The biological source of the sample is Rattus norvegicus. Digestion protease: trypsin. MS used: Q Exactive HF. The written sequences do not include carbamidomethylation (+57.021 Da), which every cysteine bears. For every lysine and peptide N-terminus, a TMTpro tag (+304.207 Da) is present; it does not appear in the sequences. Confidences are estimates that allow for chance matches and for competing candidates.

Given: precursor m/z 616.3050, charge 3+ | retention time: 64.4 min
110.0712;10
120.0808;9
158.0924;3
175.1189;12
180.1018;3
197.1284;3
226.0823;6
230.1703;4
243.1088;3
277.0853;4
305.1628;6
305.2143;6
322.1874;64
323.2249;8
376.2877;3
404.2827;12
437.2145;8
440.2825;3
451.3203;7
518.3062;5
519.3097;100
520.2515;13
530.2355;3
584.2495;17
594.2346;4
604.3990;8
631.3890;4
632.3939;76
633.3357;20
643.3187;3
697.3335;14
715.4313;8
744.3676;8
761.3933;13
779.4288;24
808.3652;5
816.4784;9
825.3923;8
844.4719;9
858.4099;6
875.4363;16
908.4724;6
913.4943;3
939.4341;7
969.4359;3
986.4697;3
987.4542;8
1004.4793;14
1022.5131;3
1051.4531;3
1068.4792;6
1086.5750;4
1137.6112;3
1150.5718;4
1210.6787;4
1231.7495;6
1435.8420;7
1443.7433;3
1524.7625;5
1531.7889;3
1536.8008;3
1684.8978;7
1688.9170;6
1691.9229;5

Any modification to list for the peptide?
Reportable modification: yes; oxidation on M4 and oxidation on M9.

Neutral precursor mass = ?
Result 1845.893 Da; calc: (m/z − 1.00728) × 3.

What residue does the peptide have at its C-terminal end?
Arginine, symbol R.

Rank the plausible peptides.
VDIM[Oxidation]ENQIM[Oxidation]DFR
Est. probability: 99%
Other contenders: none

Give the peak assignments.
175.1189 -> y1, 322.1874 -> y2, 437.2145 -> y3, 584.2495 -> y4, 697.3335 -> y5, 825.3923 -> y6, 939.4341 -> y7, 1068.4792 -> y8, 404.2827 -> b1, 519.3097 -> b2, 632.3939 -> b3, 779.4288 -> b4, 908.4724 -> b5, 1022.5131 -> b6, 1150.5718 -> b7, 158.0924 -> y1-17, 305.1628 -> y2-17, 520.2515 -> y4-64, 633.3357 -> y5-64, 761.3933 -> y6-64, 808.3652 -> y6-17, 875.4363 -> y7-64, 1004.4793 -> y8-64, 1051.4531 -> y8-17, 715.4313 -> b4-64, 844.4719 -> b5-64, 1086.5750 -> b7-64, 376.2877 -> a1, 604.3990 -> a3, 243.1088 -> internal NQ, 277.0853 -> internal M[Oxidation]E, 120.0808 -> Imm-F, 305.2143 -> whole tag

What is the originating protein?
Glutathione S-transferase Mu 5 (Gstm5, Q9Z1B2), residues 101 to 112.

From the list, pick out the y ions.
y1, y2, y3, y4, y5, y6, y7 and y8.

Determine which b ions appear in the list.
b1, b2, b3, b4, b5, b6 and b7.